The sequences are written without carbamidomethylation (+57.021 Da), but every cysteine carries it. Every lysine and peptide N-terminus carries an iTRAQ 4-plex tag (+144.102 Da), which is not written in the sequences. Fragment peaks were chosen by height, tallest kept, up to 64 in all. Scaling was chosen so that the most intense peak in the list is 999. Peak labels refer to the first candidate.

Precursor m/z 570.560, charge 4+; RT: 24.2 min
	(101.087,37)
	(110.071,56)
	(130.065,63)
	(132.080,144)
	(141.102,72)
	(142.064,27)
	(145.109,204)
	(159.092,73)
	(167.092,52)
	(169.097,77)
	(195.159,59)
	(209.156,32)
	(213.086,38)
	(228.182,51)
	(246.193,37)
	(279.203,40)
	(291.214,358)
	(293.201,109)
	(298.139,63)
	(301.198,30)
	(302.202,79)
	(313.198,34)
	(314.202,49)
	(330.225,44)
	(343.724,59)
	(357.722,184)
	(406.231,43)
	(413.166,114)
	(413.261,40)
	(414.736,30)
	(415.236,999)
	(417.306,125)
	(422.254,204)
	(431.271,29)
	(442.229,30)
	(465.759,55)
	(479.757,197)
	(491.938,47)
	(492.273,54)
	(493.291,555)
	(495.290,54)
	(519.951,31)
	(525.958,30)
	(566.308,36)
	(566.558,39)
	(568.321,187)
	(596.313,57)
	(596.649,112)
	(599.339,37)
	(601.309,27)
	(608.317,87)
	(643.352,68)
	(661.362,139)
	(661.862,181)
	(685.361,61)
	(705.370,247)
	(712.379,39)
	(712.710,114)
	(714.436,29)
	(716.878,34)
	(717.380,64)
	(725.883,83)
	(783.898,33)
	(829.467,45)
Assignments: {"int. PA-28": 141.102, "cleaved tag": 145.109, "W immonium": 159.092, "int. PA": 169.097, "b1(2+)": 209.156, "int. PD": 213.086, "y1": 291.214, "b3(2+)": 293.201, "int. PAE": 298.139, "int. GK": 330.225, "b4(2+)": 357.722, "b5-18(2+)": 406.231, "int. PAED": 413.166, "int. GKT-18": 413.261, "b5(2+)": 415.236, "b1": 417.306, "y2": 422.254, "int. GKT": 431.271, "b6(2+)": 479.757, "b9(3+)": 491.938, "b9(3+) M+1": 492.273, "y3": 493.291, "prec-17(4+)": 566.308, "prec-17(4+) M+1": 566.558, "y8(2+)": 568.321, "b12(3+)": 596.313, "b12(3+) M+1": 596.649, "b8(2+)": 601.309, "y4": 608.317, "y9(2+)": 661.362, "y9(2+) M+1": 661.862, "y5": 705.370, "b4": 714.436, "y10-18(2+)": 716.878, "y10(2+)": 725.883, "b5": 829.467}
Candidates:
  KPAEDEWGKTPDAMK [0.99]
Modifications: only the fixed ones | Calculated mass: 2278.2115 Da | Backbone bonds with an ion: 13 of 14 | From protein: Ferritin light chain (FTL, P02792) | Location: 84-98 | Organism: Homo sapiens | Precursor neutral mass: 2278.211 Da | Order not shown by the fragments: P2-A3

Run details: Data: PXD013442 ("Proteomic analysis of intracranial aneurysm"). Taxon: Homo sapiens. Sample conditions: material: brain vessel tissue; groups in itraq mix: control and three intracranial aneurysm subgroups (pooled). Digestion protease: trypsin. The instrument in this experiment was LTQ Orbitrap; ions were fragmented by HCD.